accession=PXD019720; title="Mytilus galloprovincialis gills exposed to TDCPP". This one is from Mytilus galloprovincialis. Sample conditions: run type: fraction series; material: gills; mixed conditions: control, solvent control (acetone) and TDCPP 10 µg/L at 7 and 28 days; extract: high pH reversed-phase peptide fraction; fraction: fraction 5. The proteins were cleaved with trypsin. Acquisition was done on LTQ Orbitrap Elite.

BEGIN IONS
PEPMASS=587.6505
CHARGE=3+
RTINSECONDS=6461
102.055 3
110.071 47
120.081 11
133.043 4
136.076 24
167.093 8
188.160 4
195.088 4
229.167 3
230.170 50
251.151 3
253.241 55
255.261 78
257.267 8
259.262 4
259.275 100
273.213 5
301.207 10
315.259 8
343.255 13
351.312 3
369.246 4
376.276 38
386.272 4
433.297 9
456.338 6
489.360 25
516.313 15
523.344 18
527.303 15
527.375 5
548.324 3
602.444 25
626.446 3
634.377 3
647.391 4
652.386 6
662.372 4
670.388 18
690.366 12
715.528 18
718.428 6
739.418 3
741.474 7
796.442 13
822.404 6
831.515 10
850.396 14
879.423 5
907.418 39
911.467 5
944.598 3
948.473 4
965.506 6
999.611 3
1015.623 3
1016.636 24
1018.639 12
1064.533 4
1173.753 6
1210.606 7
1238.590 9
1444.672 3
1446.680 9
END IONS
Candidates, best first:
* [TMT6plex]-RFPGYDGSEFK[TMT6plex] (99%)
Formula: C76[13C]8H123N17[15N]2O22 | Theoretical neutral mass: 1759.9299 Da | Bond coverage: 7 of 10 | Order not fixed by the main ion series: F2-Y5
Peak annotations: 102.055 = imm(E); 120.081 = imm(F); 136.076 = imm(Y); 230.170 = tag ion; 376.276 = y1+; 386.272 = b1+; 516.313 = b2-NH3+; 523.344 = y2+; 634.377 = y3-H2O+; 652.386 = y3+; 670.388 = b4-NH3+; 739.418 = y4+; 796.442 = y5+; 911.467 = y6+; 948.473 = b6-NH3+; 965.506 = b6+; 1210.606 = a9+; 1238.590 = b9+